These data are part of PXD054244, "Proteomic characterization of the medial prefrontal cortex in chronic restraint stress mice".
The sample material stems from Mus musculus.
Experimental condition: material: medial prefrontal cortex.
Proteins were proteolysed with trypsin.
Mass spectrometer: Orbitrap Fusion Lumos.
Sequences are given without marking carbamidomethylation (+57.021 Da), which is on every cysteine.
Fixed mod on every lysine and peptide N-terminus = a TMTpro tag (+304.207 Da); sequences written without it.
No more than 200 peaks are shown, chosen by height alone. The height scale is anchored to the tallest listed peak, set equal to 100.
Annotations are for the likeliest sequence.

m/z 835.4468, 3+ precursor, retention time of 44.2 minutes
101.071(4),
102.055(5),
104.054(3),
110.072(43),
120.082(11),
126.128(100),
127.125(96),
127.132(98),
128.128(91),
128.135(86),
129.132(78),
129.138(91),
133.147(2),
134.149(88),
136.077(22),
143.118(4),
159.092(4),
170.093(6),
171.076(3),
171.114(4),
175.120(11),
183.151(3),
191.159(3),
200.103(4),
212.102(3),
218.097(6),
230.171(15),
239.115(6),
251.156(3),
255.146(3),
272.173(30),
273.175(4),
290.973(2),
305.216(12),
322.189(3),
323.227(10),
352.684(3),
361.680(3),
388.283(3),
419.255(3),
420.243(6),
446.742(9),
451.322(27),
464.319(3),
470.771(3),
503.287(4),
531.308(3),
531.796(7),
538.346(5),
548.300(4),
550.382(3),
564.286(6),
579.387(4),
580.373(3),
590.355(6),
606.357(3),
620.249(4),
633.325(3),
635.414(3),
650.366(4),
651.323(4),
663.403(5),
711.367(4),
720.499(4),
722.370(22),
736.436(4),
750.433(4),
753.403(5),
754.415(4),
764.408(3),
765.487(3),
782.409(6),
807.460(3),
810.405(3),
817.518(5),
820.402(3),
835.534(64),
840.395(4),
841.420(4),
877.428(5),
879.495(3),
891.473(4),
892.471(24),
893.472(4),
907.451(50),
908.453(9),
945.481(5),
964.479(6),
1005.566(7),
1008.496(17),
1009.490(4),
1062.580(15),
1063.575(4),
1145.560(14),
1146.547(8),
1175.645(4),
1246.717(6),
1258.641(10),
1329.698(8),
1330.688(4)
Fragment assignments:
101.071  imm(Q)
110.072  imm(H)
126.128  reporter
127.125  reporter
127.132  reporter
128.128  reporter
128.135  reporter
129.132  reporter
129.138  reporter
133.147  reporter
134.149  reporter
136.077  imm(Y)
143.118  int. LG-CO
171.114  int. LG
175.120  y1
200.103  int. AQ
239.115  int. HT
305.216  whole tag
322.189  int. ALH
420.243  b1
564.286  b3
620.249  int. PCYAQ
633.325  b4-H2O
650.366  y5
651.323  b4
722.370  b5
810.405  y6
892.471  b7
893.472  b7 isotope
907.451  y7
908.453  y7 isotope
1005.566  b8
1008.496  y8
1009.490  y8 isotope
1062.580  b9
1063.575  b9 isotope
1145.560  y9
1175.645  b10
1246.717  b11
1258.641  y10
1329.698  y11
Putative peptide: DSGSALGLGIALHTPCYAQIR
P(correct): 0.99
PTMs: only the fixed ones
Elemental formula: C103[13C]7H179N29[15N]2O33S
Error: +0.3 ppm
Cleavages seen: 15 of 20
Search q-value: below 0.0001
Organism: Mus musculus
Neutral mass: 2503.319 Da
Order not shown by the fragments: S2-G3, L6-G7, Y17-I20